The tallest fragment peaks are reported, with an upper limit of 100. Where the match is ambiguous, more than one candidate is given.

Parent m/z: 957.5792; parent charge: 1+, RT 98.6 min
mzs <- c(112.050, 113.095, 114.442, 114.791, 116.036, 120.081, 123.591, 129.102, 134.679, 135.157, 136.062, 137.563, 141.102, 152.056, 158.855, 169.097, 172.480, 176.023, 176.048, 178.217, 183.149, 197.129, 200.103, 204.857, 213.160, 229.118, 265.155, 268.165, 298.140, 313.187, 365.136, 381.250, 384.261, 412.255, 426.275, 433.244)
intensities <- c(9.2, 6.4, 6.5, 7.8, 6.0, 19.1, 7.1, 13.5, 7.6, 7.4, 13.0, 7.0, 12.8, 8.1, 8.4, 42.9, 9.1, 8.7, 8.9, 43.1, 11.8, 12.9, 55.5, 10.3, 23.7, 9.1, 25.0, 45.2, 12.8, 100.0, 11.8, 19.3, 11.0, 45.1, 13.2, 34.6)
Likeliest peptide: AQIVLPAVF
Estimated probability: 0.98
Modified residues: none; Formula: C47H76N10O11; Precursor error: +2.5 ppm; Share of listed intensity explained: 63%; Cleavages seen: 5 of 8; Taxon: Homo sapiens; Order not fixed by the main ion series: A1-Q2, P6-A7, V8-F9
Peak annotations:
ion	m/z
imm. F	120.08
internal PA-CO	141.10
internal PA	169.10
b2	200.10
internal IV	213.16
y2	265.16
internal PAV	268.17
b3	313.19
internal VLPA	381.25
a4	384.26
b4	412.26
y4	433.24

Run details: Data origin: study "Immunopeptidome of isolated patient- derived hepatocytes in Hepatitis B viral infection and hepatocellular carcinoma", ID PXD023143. Taxon: Homo sapiens. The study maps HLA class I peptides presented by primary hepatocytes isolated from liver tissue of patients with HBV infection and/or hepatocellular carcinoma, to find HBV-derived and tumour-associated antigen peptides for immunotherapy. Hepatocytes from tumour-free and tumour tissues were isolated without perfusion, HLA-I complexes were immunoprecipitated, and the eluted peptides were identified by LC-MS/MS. Recorded for this sample: extract: HLA-I bound peptides (immunoprecipitation). There was no protease digestion in this experiment. The mass spectrometer used was Orbitrap Fusion Lumos, with HCD as the fragmentation method.